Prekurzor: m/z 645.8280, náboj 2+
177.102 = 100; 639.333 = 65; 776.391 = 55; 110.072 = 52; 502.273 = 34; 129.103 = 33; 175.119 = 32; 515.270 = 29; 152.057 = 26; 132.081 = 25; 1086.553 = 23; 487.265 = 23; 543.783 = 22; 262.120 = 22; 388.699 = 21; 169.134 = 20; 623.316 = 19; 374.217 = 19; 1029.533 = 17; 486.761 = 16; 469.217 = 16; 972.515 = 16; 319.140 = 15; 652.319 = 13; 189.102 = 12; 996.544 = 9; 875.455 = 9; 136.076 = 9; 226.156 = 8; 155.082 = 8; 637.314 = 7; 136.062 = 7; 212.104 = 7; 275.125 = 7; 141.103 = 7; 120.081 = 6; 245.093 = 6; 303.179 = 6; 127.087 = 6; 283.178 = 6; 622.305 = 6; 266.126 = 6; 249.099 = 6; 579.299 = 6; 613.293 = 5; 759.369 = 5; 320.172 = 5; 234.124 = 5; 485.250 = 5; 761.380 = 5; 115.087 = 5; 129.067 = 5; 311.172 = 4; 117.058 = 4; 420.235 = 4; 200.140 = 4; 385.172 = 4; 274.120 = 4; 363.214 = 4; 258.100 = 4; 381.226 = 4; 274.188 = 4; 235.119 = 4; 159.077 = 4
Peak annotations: 175.119 = y1 +R, 303.179 = y2 +Q, 374.217 = y3 +A, 502.273 = y4 +Q, 639.333 = y5 +H, 320.172 = y5++, 776.391 = y6 +H, 388.699 = y6++, 875.455 = y7 +V, 972.515 = y8 +P, 486.761 = y8++, 1029.533 = y9 +G, 1086.553 = y10 +G, 543.783 = y10++, 262.120 = b2 +[+57.0215]-FG, 319.140 = b3 +G, 515.270 = b5 +PV, 652.319 = b6 +H, 485.250 = y4-NH3, 622.305 = y5-NH3, 759.369 = y6-NH3, 177.102 = a1, 234.124 = a2, 487.265 = a5, 637.314 = prec-NH3++, 127.087 = internal GP-CO, 155.082 = internal GP, 212.104 = internal GGP, 266.126 = internal HQ, 275.125 = internal HH, 311.172 = internal GGPV, 110.072 = H immonium, 120.081 = F immonium
Match: [+57.0215]-FGGPVHHQAQR
Est. probability: 0.90
PTMs: carbamidomethylation on the N-terminus
Formula: C56H83N21O15
Precursor mass error: +2.9 ppm
Bonds covered: 10 of 10
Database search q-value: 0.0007
Measured neutral mass: 1289.641 Da

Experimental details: The study's record names Escherichia coli and Homo sapiens. Conditions of this sample: strain: HEK-293; material: cells; method: Q Exactive, data-dependent HCD, unlabeled. For digestion, trypsin was used. The spectra were recorded with HCD fragmentation.